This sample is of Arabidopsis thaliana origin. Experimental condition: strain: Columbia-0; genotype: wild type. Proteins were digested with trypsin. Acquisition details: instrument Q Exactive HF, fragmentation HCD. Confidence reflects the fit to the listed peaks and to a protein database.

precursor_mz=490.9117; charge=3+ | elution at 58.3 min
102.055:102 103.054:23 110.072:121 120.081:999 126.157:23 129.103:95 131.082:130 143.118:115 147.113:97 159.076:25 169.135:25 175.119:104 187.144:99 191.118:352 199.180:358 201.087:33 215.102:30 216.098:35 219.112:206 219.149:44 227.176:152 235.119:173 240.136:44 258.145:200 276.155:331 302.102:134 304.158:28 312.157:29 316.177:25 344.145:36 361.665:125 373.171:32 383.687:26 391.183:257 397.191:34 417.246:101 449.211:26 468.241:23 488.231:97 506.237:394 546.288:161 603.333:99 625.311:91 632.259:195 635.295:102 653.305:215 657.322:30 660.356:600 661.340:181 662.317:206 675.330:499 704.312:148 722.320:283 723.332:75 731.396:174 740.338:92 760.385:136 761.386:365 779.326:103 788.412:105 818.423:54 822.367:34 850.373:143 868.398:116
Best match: HPVDGFSAGLVDEK [99%]
Formula: C65H99N17O22
Calculated mass: 1469.7151 Da
Mass error: -1.2 ppm
Cleavages seen: 10 of 13
Order not fixed by the main ion series: H1-P2, V3-D4, L10-V11
Assignments: immonium E at 102.055; immonium H at 110.072; immonium F at 120.081; y1-H2O+ at 129.103; SA-CO internal at 131.082; y1+ at 147.113; SA internal at 159.076; VD internal at 215.102; SAG internal at 216.098; b2+ at 235.119; y2-H2O+ at 258.145; y2+ at 276.155; PVD internal at 312.157; b3-H2O+ at 316.177; VDE internal at 344.145; b7-H2O++ at 361.665; y3-H2O+ at 373.171; y3+ at 391.183; b4+ at 449.211; b5-H2O+ at 488.231; b5+ at 506.237; y5+ at 603.333; a6+ at 625.311; b6-H2O+ at 635.295; b6+ at 653.305; y6+ at 660.356; b7-H2O+ at 722.320; y7+ at 731.396; b7+ at 740.338; y8+ at 818.423; b9+ at 868.398